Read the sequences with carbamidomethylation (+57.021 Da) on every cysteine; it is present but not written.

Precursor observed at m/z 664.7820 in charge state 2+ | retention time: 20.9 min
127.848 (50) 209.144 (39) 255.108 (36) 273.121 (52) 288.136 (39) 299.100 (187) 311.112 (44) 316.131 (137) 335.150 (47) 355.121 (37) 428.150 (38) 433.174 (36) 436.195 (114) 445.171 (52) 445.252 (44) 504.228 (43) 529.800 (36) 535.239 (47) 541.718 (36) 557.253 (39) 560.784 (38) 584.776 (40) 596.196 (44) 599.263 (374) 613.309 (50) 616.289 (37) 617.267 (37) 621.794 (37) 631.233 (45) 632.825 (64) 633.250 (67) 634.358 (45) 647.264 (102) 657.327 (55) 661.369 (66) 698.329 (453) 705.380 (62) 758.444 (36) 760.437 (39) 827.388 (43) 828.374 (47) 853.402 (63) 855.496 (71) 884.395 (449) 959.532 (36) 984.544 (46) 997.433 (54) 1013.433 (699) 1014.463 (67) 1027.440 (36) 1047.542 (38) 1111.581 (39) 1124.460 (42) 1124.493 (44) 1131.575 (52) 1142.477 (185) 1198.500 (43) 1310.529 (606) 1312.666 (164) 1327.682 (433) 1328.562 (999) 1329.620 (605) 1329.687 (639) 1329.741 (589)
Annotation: 288.136 = a2, 316.131 = b2, 335.150 = y2, 436.195 = y3, 445.171 = b3, 599.263 = y4, 631.233 = b5, 698.329 = y5, 884.395 = y7, 1013.433 = y8, 1124.460 = y9-H2O, 1142.477 = y9, 1328.562 = precursor
Best hit: WEEGEVYTCR
Est. probability: 99%
Runners-up: n/a
Molecular formula: C57H81N15O20S
Precursor error: -0.6 ppm
Share of listed intensity explained: 41%
Bond coverage: 7 of 9
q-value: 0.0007
Measured neutral mass: 1327.549 Da
Residues whose order the peaks leave open: G4-E5, C9-R10

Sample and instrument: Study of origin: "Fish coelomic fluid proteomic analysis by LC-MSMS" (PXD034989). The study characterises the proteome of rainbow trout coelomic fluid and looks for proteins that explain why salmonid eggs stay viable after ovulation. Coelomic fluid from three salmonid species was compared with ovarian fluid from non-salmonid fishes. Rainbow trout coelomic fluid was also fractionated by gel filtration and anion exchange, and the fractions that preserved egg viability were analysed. Sample conditions: organism: Oncorhynchus mykiss. The protein sample was treated with trypsin for digestion. The mass spectrometer used for acquisition was timsTOF Pro.